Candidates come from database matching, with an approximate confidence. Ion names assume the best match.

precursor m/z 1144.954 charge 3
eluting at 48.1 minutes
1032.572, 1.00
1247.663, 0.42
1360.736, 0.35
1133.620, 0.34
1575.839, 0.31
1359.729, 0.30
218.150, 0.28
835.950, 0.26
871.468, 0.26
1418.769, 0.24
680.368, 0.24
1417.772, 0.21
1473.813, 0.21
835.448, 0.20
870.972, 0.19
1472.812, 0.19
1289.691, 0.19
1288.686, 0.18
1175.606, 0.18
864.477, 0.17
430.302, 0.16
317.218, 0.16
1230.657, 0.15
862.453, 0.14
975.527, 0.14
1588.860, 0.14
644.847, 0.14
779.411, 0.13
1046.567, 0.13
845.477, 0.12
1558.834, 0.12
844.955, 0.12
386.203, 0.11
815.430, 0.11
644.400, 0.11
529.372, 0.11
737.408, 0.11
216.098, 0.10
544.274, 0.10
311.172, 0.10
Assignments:
216.098  int NT
218.150  y2
317.218  y3
386.203  int TGLN
430.302  y4
529.372  y5
644.400  y6
644.847  b12++
680.368  b13++
779.411  y16-H2O++
835.448  b17-H2O++
835.950  b17-H2O++ 13C
864.477  y8
870.972  b18-H2O++
871.468  b18-NH3++
975.527  b9
1032.572  y10
1046.567  b10
1133.620  y11
1175.606  b11
1247.663  y12
1288.686  b12
1289.691  b12 13C
1359.729  b13
1360.736  y13
1417.772  y14
1418.769  y14 13C
1472.812  b14
1473.813  b14 13C
1575.839  y16
Shortlist: {"ALENSLPHLAELALGGTAVGTGLNTPAGYDVLVAK": "99%"}
Mods: none; Matched intensity: 85%; Bonds covered: 18 of 34; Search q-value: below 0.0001; Source protein: Fumarate hydratase class II (fumC, F0RAG1); Protein's organism: Cellulophaga lytica; Stretches of unproven order: A1-L9, G15-V19, G20-T21, P26-A27, G28-Y29, A34-K35

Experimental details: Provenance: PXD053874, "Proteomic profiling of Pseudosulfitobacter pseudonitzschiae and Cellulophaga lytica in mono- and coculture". The study covers Cellulophaga lytica and Pseudosulfitobacter pseudonitzschiae. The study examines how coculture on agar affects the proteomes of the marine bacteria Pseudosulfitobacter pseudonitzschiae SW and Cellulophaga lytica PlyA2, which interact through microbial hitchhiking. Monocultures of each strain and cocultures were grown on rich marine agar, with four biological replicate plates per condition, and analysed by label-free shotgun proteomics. Experimental condition: material: cells from agar colonies; medium: RMAR agar (1.2% agar). Digestion enzyme: trypsin. Instrument = Orbitrap Exploris 480; fragmentation = HCD.